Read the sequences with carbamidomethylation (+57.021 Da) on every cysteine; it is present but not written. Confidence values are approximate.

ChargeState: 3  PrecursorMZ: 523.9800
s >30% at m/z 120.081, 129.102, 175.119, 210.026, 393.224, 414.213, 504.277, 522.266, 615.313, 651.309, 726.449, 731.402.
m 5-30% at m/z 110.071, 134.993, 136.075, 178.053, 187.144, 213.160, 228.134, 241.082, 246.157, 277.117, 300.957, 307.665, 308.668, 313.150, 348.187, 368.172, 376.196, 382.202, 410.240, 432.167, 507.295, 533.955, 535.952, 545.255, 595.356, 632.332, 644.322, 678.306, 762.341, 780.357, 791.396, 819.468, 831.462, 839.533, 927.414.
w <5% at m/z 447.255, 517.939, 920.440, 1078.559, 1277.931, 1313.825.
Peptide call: VKNLASLIVQGVSNK
Estimated confidence: high
Chemical formula: C69H124N20O21
Theoretical neutral mass: 1568.9250 Da
Precursor mass error: -4.3 ppm
Cleavages seen: 6 of 14
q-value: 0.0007
Source protein: Perilipin-1 homolog (plin-1, A8WHP8)
Organism: Caenorhabditis elegans
Residues the ladder does not order: V1-L7, S13-K15
Annotated peaks: y1-18 at 129.10, y6-18^2+ at 307.67, y3 at 348.19, y4 at 447.26, y5 at 504.28, b6-18 at 595.36, y6-17 at 615.31, y6 at 632.33, b7 at 726.45, y7 at 731.40, b8 at 839.53

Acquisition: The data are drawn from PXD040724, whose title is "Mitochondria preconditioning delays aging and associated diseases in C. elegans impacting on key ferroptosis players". The sample is from Caenorhabditis elegans. Sample details: material: whole worms; extract: tryptic digest of worm lysate. The proteins underwent trypsin digestion. Instrument of acquisition: Q Exactive.